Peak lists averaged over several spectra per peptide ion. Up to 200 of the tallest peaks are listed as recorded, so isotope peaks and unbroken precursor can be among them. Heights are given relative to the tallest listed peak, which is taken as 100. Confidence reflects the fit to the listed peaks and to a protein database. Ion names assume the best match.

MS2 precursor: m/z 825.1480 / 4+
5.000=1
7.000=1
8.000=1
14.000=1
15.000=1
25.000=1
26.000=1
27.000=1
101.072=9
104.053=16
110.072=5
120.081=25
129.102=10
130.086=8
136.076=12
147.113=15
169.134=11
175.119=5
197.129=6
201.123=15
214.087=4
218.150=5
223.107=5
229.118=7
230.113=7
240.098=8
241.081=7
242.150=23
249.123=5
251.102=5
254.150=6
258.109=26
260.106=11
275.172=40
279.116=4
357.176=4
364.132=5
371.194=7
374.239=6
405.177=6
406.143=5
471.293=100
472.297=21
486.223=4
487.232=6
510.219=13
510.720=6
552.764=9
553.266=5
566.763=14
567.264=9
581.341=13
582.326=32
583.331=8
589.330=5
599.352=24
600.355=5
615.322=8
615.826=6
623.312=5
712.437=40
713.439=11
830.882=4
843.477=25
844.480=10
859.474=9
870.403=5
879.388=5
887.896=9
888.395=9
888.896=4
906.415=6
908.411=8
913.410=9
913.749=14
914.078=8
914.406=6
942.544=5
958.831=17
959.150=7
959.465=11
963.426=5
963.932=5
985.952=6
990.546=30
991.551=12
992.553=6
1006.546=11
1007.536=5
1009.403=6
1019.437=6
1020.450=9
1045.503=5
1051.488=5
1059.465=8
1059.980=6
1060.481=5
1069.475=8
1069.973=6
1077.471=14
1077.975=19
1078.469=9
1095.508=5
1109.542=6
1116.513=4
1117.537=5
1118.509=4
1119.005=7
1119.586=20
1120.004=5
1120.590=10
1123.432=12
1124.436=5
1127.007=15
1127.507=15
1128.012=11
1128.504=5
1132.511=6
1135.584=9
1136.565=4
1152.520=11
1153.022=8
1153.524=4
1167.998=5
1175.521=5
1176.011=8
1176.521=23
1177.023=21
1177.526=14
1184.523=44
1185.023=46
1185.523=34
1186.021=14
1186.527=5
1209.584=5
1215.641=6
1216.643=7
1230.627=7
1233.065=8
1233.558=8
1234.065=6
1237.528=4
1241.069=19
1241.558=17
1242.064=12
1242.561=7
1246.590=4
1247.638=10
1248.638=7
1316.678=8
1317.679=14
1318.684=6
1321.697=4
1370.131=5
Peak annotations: 147.113 = y1 +K, 218.150 = y2 +A, 275.172 = y3 +G, 374.239 = y4 +V, 471.293 = y5 +P, 599.352 = y6 +Q, 712.437 = y7 +I, 843.477 = y8 +M, 990.546 = y9 +F, 1119.586 = y10 +E, 1247.638 = y11 +Q, 959.465 = y17^2, 197.129 = b2 +VP, 129.102 = y1-H2O, 130.086 = y1-NH3, 201.123 = y2-NH3, 582.326 = y6-NH3, 1230.627 = y11-NH3, 615.322 = y11-H2O^2, 169.134 = a2, 229.118 = DI internal, 230.113 = QE-CO internal, 240.098 = QE-H2O internal, 242.150 = IQ internal, 254.150 = PVG internal, 258.109 = QE internal, 279.116 = FM internal, 357.176 = DIQ internal, 371.194 = IQE internal, 405.177 = QEF internal, 486.223 = DIQE internal, 101.072 = imm(Q), 104.053 = imm(M), 110.072 = imm(H), 120.081 = imm(F), 472.297 = y5 13C, 583.331 = y6-NH3 13C, 600.355 = y6 13C, 615.826 = y11-H2O^2 13C, 713.439 = y7 13C, 844.480 = y8 13C, 991.551 = y9 13C, 992.553 = y9 13C2, 1120.590 = y10 13C, 1248.638 = y11 13C
Peptide candidates:
  VPMM(+15.99)NIINGGEHADNNVDIQEFMIQPVGAK	0.45
  VPM(+15.99)MNIINGGEHADNNVDIQEFMIQPVGAK	0.40
Localization is not certain.
From protein: Enolase (eno, P0A6P9); Residues: 148-177

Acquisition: Material from Escherichia coli was analysed. Fragmentation: HCD.